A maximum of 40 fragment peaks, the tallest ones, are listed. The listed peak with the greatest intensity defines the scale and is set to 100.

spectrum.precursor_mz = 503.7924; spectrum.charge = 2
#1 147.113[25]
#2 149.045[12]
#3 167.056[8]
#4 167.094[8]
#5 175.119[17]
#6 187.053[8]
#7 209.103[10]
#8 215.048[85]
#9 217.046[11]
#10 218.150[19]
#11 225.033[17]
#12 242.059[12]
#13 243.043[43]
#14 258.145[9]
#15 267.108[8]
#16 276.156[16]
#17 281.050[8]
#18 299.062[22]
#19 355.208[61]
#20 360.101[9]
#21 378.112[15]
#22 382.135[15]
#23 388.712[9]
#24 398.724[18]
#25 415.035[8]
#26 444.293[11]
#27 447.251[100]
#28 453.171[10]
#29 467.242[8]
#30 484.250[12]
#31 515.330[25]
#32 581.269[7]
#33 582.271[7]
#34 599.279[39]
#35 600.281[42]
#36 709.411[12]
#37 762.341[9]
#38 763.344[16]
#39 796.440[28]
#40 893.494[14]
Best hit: IPSH(+57.02)AVVAR - 0.90
Modified residues: carbamidomethylation on H4 | Chemical formula: C44H75N15O12 | Bonds covered: 6 of 8 | Protein match: Serotransferrin (Tf, Q921I1) | Location: 265-273 | Stretches of unproven order: V6-A8
Peak annotations: y1 = 175.12, y6²⁺ = 355.21, y7²⁺ = 398.72, y4 = 444.29, y8²⁺ = 447.25, y5 = 515.33, y6 = 709.41, y7 = 796.44, y8 = 893.49

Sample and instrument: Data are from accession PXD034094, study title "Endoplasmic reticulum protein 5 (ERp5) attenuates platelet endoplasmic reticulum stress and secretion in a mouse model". Sample species: Mus musculus. The study asks how loss of the intracellular protein disulphide isomerase ERp5 (Pdia6) affects platelet ER stress and secretion, using mice with a platelet-specific ERp5 knockout (Pf4Cre+/ERp5fl/fl) and wild-type controls. Platelet lysates and thrombin-activated releasates were profiled by label-free proteomics. Sample conditions: genotype: wild type; material: platelet releasate; treatment: thrombin 0.5 U/ml; time: 5 min; sex: male. Enzyme: trypsin. The fragmentation method was HCD, and the measurements were made on Q Exactive HF.